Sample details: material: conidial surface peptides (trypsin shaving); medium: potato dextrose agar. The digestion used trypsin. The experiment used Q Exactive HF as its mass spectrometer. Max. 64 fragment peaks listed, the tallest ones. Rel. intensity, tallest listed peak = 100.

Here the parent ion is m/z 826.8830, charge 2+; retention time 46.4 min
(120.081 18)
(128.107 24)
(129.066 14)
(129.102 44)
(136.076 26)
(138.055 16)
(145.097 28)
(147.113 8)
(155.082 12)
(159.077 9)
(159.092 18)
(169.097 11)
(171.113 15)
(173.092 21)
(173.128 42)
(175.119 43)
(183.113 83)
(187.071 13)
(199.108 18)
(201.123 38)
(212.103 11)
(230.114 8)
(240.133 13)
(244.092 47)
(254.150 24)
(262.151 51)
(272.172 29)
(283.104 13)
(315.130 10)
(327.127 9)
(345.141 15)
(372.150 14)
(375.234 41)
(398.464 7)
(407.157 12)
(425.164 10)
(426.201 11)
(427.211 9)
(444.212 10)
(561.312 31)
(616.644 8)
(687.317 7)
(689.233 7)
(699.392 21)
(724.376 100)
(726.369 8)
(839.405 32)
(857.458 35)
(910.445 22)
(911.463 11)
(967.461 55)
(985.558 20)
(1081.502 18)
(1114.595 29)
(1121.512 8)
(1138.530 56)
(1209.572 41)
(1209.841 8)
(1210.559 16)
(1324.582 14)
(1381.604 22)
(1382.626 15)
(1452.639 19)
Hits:
1. VTAGDAGNGADYWISR: 0.99
Elemental formula: C71H105N21O25 | Precursor mass error: -4.6 ppm | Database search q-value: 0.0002 | From protein: N-acetylglucosaminylphosphatidylinositol deacetylase (AFUA_8G00630, Q4WB08) | Location: 53-68 | Neutral mass: 1651.751 Da | Order not shown by the fragments: V1-T2
Annotated peaks: 175.12 is y1, 262.15 is y2, 375.23 is y3, 561.31 is y4, 724.38 is y5, 839.41 is y6, 910.45 is y7, 967.46 is y8, 1081.50 is y9, 1138.53 is y10, 1209.57 is y11, 1324.58 is y12, 1381.60 is y13, 1452.64 is y14, 201.12 is b2, 444.21 is b5, 1121.51 is y10-NH3, 183.11 is b2-H2O, 254.15 is b3-H2O, 426.20 is b5-H2O, 173.13 is a2, 129.07 is AG internal, 145.10 is TA-CO internal, 155.08 is TA-H2O internal, 159.08 is DA-CO internal, 173.09 is TA internal, 187.07 is DA internal, 212.10 is TAG-H2O internal, 230.11 is TAG internal, 244.09 is AGD internal, 315.13 is AGDA internal, 345.14 is TAGD internal, 407.16 is GADY internal, 136.08 is Imm-Y, 159.09 is Imm-W